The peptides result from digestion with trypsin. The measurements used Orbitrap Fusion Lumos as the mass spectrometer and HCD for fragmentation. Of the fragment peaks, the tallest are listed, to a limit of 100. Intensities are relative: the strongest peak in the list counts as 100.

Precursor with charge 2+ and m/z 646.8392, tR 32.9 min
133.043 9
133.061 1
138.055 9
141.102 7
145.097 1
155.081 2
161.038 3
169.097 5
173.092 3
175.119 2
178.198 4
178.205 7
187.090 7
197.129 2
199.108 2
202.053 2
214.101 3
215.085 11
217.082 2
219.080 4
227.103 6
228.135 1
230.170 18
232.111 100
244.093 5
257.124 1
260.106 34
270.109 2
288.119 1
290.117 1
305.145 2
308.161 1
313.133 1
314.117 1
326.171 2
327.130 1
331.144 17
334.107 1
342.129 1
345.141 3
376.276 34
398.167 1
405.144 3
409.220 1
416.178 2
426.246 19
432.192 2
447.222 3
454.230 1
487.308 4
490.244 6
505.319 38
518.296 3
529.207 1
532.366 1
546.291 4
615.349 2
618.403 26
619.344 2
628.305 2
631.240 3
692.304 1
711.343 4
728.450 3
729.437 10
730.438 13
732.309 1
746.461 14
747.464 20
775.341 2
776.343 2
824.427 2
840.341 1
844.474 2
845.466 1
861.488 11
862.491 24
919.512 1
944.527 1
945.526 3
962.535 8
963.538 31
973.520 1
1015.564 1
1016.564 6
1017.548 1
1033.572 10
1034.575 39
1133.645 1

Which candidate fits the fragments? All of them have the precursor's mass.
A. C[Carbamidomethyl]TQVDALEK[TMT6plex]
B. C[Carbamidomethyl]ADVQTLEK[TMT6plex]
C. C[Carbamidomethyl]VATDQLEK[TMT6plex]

C. b and y ions matched to peaks: 3 for A, 3 for B and 10 for C.

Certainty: 99%
Peak assignments: 376.276 -> y1 | 505.319 -> y2 | 618.403 -> y3 | 746.461 -> y4 | 861.488 -> y5 | 962.535 -> y6 | 1033.572 -> y7 | 260.106 -> b2 | 331.144 -> b3 | 432.192 -> b4 | 487.308 -> y2-H2O | 728.450 -> y4-H2O | 729.437 -> y4-NH3 | 944.527 -> y6-H2O | 1015.564 -> y7-H2O | 313.133 -> b3-H2O | 529.207 -> b5-H2O | 133.043 -> a1 | 232.111 -> a2 | 145.097 -> int(AT-CO) | 155.081 -> int(AT-H2O) | 173.092 -> int(AT) | 217.082 -> int(TD) | 244.093 -> int(DQ) | 270.109 -> int(ATD-H2O) | 288.119 -> int(ATD) | 327.130 -> int(TDQ-H2O) | 345.141 -> int(TDQ) | 416.178 -> int(ATDQ) | 230.170 -> whole tag